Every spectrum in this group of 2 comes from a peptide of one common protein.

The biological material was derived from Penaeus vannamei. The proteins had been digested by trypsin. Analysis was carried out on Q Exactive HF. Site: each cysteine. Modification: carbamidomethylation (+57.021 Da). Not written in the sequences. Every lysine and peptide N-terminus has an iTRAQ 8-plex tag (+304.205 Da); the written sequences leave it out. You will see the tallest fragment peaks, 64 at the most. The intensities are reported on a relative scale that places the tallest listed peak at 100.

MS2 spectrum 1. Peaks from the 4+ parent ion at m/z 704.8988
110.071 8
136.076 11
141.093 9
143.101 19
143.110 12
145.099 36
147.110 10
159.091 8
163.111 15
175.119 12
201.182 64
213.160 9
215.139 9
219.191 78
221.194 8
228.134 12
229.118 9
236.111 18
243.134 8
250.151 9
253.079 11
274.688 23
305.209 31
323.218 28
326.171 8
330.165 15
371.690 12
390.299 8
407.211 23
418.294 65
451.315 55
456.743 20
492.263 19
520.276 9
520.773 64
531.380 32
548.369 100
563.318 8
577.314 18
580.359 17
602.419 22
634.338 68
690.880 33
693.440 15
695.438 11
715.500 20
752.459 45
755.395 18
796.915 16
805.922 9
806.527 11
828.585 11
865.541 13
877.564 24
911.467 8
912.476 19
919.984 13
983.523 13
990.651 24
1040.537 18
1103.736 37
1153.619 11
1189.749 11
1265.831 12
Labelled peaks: y1 451.32, y2 548.37, y2^2+ 274.69, y3 695.44, y4 752.46, y5 865.54, b2^2+ 250.15, b4^2+ 371.69, b5^2+ 407.21, b6 912.48, b6^2+ 456.74, b7 983.52, b7^2+ 492.26, b8 1040.54, b8^2+ 520.77, b9 1153.62, b9^2+ 577.31, b10^2+ 634.34, b11^2+ 690.88, b12^2+ 755.40, b13^2+ 805.92, b15^2+ 919.98, b13-H2O^2+ 796.92, b15-NH3^2+ 911.47, int. TI 215.14, int. IN 228.13, int. ID 229.12, int. LE 243.13, int. TID 330.17, immonium H 110.07, whole tag 305.21
Candidate: HGQDAVAGINLETIDILGFPK - 0.99

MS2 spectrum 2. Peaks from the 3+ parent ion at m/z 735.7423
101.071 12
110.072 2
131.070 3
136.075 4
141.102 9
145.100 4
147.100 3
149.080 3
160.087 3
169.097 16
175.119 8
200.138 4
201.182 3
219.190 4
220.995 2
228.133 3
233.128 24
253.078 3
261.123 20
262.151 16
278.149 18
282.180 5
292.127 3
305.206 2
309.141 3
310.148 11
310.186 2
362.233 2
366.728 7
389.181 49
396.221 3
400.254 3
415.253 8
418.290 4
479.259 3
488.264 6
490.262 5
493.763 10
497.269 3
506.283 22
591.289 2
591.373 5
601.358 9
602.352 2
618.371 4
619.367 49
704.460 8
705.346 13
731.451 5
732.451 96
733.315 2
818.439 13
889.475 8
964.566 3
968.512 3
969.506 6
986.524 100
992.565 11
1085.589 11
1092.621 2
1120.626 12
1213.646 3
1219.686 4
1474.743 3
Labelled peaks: y1 175.12, y2 262.15, y4 490.26, y6 705.35, y7 818.44, y8 889.48, y9 986.52, y9^2+ 493.76, y10 1085.59, y11 1213.65, b1 362.23, b3 506.28, b4 619.37, b5 732.45, b7 992.57, b8 1120.63, b9 1219.69, y9-H2O 968.51, y9-NH3 969.51, b4-H2O 601.36, a4 591.37, a5 704.46, a7 964.57, int. PA-CO 141.10, int. PA 169.10, int. QV-CO 200.14, int. QV 228.13, int. PY-CO 233.13, int. PY 261.12, int. PAL 282.18, int. YQ 292.13, int. PYQ 389.18, int. QVPA 396.22, int. PALNT 497.27, immonium Q 101.07, immonium Y 136.08
Candidate: GGSILPYQVPALNTVESR - 0.99

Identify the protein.
Alpha glucosidase (C7M84_017722, A0A423SJF6).

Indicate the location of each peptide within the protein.
GGSILPYQVPALNTVESR (735-752), HGQDAVAGINLETIDILGFPK (805-825).

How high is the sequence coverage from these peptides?
They account for 39 of the protein's 874 residues (4%).